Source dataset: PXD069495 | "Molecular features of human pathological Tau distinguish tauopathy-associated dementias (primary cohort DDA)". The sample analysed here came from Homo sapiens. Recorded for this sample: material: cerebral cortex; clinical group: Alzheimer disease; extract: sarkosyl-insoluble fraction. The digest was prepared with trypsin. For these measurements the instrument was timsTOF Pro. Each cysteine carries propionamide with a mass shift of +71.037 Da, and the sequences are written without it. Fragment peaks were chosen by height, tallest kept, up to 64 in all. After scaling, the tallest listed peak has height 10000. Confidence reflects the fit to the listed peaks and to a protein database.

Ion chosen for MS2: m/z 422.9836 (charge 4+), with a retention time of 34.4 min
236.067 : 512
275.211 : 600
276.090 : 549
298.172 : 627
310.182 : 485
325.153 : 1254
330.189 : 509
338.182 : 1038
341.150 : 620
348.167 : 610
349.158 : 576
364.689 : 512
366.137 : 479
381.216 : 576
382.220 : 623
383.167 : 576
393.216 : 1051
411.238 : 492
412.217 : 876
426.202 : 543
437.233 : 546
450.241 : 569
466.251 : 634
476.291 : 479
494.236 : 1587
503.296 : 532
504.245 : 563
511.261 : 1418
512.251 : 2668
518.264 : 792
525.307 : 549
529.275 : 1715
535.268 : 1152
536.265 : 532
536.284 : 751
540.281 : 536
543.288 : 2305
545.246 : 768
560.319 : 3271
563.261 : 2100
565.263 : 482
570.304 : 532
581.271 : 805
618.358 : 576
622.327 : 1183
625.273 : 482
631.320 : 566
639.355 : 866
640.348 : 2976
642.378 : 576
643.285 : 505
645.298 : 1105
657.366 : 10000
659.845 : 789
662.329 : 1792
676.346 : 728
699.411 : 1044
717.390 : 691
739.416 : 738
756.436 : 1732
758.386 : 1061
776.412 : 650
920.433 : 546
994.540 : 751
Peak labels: 275.211 -> y2; 503.296 -> y5; 560.319 -> y6; 657.366 -> y7; 756.436 -> y8; 994.540 -> y10; 659.845 -> y13++; 622.327 -> b13++; 543.288 -> y6-NH3; 640.348 -> y7-NH3; 739.416 -> y8-NH3; 450.241 -> b5-H2O; 565.263 -> b6-NH3; 325.153 -> internal-LD[Dehydrated]N; 338.182 -> internal-THV; 383.167 -> internal-PGGGN; 426.202 -> internal-D[Dehydrated]NIT; 511.261 -> internal-PGGGNK
Possible peptides:
- IGSLD[Dehydrated]NITHVPGGGNKK (prob. 70%)
- IGS[Dehydrated]LDNITHVPGGGNKK (prob. 10%)
- IGSLDNIT[Dehydrated]HVPGGGNKK (prob. 5%)
- another sequence or form (prob. 15%)
The peaks do not settle the modification site.
Protein's organism: Homo sapiens; Neutral mass: 1687.905 Da